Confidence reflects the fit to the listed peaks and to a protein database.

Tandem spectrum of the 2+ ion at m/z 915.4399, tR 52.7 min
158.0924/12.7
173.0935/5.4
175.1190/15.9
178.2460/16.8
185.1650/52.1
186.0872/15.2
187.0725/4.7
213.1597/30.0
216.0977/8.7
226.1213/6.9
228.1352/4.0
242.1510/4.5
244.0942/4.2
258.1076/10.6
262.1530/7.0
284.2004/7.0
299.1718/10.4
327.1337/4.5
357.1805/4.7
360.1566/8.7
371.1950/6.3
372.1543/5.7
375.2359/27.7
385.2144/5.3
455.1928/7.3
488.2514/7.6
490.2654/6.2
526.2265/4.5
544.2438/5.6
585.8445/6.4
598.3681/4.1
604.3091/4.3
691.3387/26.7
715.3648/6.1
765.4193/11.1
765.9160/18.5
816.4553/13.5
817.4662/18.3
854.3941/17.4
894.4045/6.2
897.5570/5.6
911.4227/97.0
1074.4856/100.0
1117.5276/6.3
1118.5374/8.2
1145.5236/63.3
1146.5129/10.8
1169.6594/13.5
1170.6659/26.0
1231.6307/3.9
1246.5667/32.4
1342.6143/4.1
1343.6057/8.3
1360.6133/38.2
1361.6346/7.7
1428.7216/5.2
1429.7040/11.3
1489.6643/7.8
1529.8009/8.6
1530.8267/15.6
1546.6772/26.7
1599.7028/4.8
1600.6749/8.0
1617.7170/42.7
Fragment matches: 175.1190 -> y1, 262.1530 -> y2, 375.2359 -> y3, 490.2654 -> y4, 604.3091 -> y5, 691.3387 -> y6, 854.3941 -> y7, 911.4227 -> y8, 1074.4856 -> y9, 1145.5236 -> y10, 1246.5667 -> y11, 1360.6133 -> y12, 1489.6643 -> y13, 1546.6772 -> y14, 1617.7170 -> y15, 213.1597 -> b2, 284.2004 -> b3, 158.0924 -> y1-NH3, 894.4045 -> y8-NH3, 1342.6143 -> y12-H2O, 1599.7028 -> y15-H2O, 185.1650 -> a2, 173.0935 -> int. TA, 187.0725 -> int. GE, 216.0977 -> int. NT, 242.1510 -> int. IAG, 244.0942 -> int. EN, 258.1076 -> int. AGE, 371.1950 -> int. IAGE, 372.1543 -> int. AGEN, 455.1928 -> int. AYGY
Best candidate: VIAGENTAYGYSNDLSR
Conf.: 0.99
PTMs: none
Molecular formula: C78H120N22O29
Monoisotopic mass: 1828.8592 Da
Mass error: +3.3 ppm
Explained intensity: 69%
Cleavages seen: 15 of 16
Stretches of unproven order: V1-I2

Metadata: The sample was taken from Moorella thermoacetica ATCC 39073. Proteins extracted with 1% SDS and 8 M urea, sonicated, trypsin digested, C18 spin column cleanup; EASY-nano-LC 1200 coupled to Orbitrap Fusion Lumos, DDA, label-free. Sample details: strain: ATCC 39073. Proteins were cut into peptides with trypsin. For these measurements the instrument was Orbitrap Fusion Lumos and fragmentation was done by HCD.